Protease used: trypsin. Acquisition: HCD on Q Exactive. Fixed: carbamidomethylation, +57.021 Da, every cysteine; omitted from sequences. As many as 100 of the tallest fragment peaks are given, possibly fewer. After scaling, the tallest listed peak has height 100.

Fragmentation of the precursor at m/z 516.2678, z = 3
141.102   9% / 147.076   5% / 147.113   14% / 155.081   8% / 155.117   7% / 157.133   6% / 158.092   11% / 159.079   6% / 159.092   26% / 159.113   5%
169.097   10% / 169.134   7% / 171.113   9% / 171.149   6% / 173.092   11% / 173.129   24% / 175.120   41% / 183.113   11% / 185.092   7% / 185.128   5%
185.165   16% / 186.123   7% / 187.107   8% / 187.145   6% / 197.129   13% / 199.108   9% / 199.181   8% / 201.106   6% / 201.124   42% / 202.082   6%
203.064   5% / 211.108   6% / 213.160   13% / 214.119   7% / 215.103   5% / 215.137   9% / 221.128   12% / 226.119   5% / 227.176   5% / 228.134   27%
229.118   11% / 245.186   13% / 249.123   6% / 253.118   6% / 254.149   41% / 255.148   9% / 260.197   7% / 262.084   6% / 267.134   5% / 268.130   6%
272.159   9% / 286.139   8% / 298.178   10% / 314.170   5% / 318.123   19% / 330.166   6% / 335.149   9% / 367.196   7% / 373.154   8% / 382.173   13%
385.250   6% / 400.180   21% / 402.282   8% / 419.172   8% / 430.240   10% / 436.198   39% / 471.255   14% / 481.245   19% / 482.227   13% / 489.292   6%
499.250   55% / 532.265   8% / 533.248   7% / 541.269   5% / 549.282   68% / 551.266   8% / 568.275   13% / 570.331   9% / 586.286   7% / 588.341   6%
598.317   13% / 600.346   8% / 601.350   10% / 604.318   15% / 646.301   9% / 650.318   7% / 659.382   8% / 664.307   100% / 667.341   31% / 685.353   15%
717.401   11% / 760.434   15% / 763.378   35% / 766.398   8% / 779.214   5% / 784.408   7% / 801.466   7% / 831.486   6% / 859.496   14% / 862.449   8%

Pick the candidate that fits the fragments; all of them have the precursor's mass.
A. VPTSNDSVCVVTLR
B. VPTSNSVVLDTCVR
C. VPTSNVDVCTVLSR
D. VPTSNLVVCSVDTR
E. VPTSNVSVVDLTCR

E, namely VPTSNVSVVDLTCR.

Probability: 0.99
Ion assignments: 175.12 = y1; 335.15 = y2; 436.20 = y3; 549.28 = y4; 664.31 = y5; 763.38 = y6; 862.45 = y7; 197.13 = b2; 298.18 = b3; 499.25 = b5; 598.32 = b6; 685.35 = b7; 784.41 = b8; 158.09 = y1-NH3; 318.12 = y2-NH3; 419.17 = y3-NH3; 646.30 = y5-H2O; 367.20 = b4-H2O; 481.25 = b5-H2O; 482.23 = b5-NH3; 667.34 = b7-H2O; 766.40 = b8-H2O; 169.13 = a2; 471.26 = a5; 159.11 = VS-CO internal; 169.10 = VS-H2O internal; 171.11 = PT-CO internal; 186.12 = NV-CO internal; 187.11 = VS internal; 187.15 = LT-CO internal; 199.11 = PT internal; 201.12 = DL-CO internal; 202.08 = SN internal; 214.12 = NV internal; 215.10 = VD internal; 215.14 = LT internal; 229.12 = DL internal; 262.08 = TC internal; 268.13 = PTS-H2O internal; 286.14 = PTS internal; 314.17 = VVD internal; 330.17 = DLT internal; 400.18 = PTSN internal; 586.29 = PTSNVS internal